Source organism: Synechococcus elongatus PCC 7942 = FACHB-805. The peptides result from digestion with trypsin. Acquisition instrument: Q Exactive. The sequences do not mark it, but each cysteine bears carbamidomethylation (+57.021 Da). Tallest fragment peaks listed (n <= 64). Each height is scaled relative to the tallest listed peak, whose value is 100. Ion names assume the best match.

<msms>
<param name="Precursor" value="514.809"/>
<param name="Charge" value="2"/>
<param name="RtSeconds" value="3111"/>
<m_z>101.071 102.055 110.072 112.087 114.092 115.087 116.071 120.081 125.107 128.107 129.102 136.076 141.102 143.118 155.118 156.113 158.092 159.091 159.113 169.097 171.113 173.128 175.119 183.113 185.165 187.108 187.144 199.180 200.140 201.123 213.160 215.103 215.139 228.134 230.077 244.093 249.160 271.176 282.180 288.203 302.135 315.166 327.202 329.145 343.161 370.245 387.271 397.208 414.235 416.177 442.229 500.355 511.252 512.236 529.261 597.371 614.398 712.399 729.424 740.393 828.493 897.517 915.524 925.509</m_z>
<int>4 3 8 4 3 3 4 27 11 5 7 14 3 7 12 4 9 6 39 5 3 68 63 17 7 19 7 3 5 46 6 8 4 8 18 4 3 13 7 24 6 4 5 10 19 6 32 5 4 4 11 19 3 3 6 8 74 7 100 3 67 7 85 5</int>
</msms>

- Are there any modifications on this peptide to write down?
  Negative.

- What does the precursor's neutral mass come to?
  Subtract 1.00728 from the m/z and multiply the result by 2: 1027.603 Da.

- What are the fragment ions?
  175.119 [y1] | 288.203 [y2] | 387.271 [y3] | 500.355 [y4] | 614.398 [y5] | 729.424 [y6] | 828.493 [y7] | 915.524 [y8] | 201.123 [b2] | 529.261 [b5] | 158.092 [y1-NH3] | 271.176 [y2-NH3] | 370.245 [y3-NH3] | 597.371 [y5-NH3] | 712.399 [y6-NH3] | 897.517 [y8-H2O] | 183.113 [b2-H2O] | 282.180 [b3-H2O] | 397.208 [b4-H2O] | 511.252 [b5-H2O] | 512.236 [b5-NH3] | 173.128 [a2] | 159.113 [int(SV-CO)] | 169.097 [int(SV-H2O)] | 185.165 [int(LV-CO)] | 187.108 [int(SV)] | 200.140 [int(NL-CO)] | 213.160 [int(LV)] | 215.103 [int(VD)] | 228.134 [int(NL)] | 230.077 [int(DN)] | 302.135 [int(SVD)] | 327.202 [int(NLV)] | 329.145 [int(VDN)] | 343.161 [int(DNL)] | 416.177 [int(SVDN)] | 442.229 [int(VDNL)] | 112.087 [immonium R-NH3]

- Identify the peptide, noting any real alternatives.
  1. LSVDNLVLR (prob. 0.99)

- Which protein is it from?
  Fimbrial assembly protein PilC-like (Synpcc7942_2069, Q31LH0), residues 254 to 262; number of other genes with the same peptide: 1.

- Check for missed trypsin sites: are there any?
  It has none.

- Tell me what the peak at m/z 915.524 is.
  The ion y8 gives the peak at m/z 915.524; it corresponds to the last 8 residues (SVDNLVLR), charge 1+.

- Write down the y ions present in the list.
  y1, y2, y3, y4, y5, y6, y7 and y8.